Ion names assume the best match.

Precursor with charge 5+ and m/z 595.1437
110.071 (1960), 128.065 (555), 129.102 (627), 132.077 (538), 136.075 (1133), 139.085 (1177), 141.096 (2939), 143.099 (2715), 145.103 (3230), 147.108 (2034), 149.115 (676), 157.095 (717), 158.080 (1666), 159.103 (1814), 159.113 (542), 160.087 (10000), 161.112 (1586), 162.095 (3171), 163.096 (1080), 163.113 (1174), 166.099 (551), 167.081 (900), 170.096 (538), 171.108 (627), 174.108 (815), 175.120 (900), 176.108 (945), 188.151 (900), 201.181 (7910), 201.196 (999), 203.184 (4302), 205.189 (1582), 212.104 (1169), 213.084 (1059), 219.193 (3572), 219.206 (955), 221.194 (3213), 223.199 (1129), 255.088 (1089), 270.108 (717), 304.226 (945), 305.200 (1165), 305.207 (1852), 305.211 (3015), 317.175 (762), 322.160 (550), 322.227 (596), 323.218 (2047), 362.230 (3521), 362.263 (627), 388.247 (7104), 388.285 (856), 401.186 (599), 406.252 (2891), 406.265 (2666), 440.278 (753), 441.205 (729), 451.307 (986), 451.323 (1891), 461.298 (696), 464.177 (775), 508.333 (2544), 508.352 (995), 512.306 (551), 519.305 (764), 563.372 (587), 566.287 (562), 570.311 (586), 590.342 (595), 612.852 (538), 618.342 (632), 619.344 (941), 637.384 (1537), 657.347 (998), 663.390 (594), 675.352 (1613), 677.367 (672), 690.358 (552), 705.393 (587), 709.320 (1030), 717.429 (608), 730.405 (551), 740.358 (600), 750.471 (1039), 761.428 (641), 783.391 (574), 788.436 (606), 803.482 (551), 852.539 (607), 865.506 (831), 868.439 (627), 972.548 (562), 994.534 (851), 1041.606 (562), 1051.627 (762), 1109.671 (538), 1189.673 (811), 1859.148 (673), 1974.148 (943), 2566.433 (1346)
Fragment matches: 305.211: tag ion; 406.265: b1; 508.333: y2; 451.323: y1; 637.384: y3; 2566.433: y15; 750.471: y4; 657.347: b4-NH3; 1974.148: y9; 994.534: y6; 865.506: y5; 1859.148: y8; 868.439: b6-NH3
Match: (+304.21)-TPNGPNIDK(+304.21)K(+304.21)EDLEGK(+304.21)
Probability correct: 0.90
Next best: none close
PTMs: an iTRAQ 8-plex tag on the N-terminus, an iTRAQ 8-plex tag on K9, an iTRAQ 8-plex tag on K10 and an iTRAQ 8-plex tag on K16
Calculated monoisotopic mass: 2970.7061 Da
Mass error: -8.1 ppm
Bond coverage: 9 of 15
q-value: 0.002
Order not shown by the fragments: P2-I7

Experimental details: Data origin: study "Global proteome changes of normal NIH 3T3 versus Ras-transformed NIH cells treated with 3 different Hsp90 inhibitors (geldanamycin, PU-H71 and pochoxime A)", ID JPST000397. Sample source (organism): Mus musculus. Digestion enzyme: trypsin. The instrument used was TripleTOF 5600.